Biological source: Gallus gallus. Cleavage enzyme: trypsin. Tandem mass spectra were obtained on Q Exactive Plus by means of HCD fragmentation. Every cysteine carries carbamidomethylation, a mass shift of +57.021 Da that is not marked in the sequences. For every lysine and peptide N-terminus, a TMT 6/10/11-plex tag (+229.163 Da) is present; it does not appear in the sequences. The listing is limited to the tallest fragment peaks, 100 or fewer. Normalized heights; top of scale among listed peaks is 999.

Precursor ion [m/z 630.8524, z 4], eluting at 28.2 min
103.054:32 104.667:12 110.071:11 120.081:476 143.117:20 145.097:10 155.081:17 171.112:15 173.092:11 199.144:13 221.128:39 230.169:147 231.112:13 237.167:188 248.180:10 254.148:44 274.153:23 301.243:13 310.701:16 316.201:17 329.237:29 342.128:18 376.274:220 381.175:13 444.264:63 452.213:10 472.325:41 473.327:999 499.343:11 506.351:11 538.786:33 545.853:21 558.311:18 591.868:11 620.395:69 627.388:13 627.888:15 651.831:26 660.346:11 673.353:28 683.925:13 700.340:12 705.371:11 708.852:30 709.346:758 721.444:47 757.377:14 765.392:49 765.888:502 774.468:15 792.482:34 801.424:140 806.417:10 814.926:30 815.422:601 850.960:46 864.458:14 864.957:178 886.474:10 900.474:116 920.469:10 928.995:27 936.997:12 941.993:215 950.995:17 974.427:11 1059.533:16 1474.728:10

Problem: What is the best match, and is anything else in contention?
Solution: VDNFQSRPEDIVVATFPK
Conf.: confident, 99%

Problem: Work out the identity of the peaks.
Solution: immonium F 120.081, VA-CO internal 143.117, AT-CO internal 145.097, AT-H2O internal 155.081, VA internal 171.112, AT internal 173.092, VV internal 199.144, intact tag 230.169, y2 2+ 237.167, a1 301.243, y3 2+ 310.701, b1 329.237, PED internal 342.128, y1 376.274, b2 444.264, y2 473.327, b7 2+ 538.786, b3 558.311, y3 620.395, b9 2+ 651.831, b10-H2O 2+ 700.340, b4 705.371, b10 2+ 709.346, y4 721.444, b11-NH3 2+ 757.377, b11 2+ 765.888, y5-H2O 774.468, y5 792.482, b12-H2O 2+ 806.417, b12 2+ 815.422, b13 2+ 864.957, b14 2+ 900.474, b6 920.469, b15-H2O 2+ 941.993, b15 2+ 950.995, b7-NH3 1059.533

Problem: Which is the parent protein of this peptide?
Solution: Sulfotransferase (SULT1B, A0A8V0XP18), residues 31 to 48.

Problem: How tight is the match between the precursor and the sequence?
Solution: Taking 630.8520 as the calculated m/z, the error equals +0.6 ppm.

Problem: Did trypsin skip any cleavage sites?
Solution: No, none.

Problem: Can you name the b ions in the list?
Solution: b1, b2, b3, b4, b6, b7, b9, b10, b11, b12, b13, b14 and b15.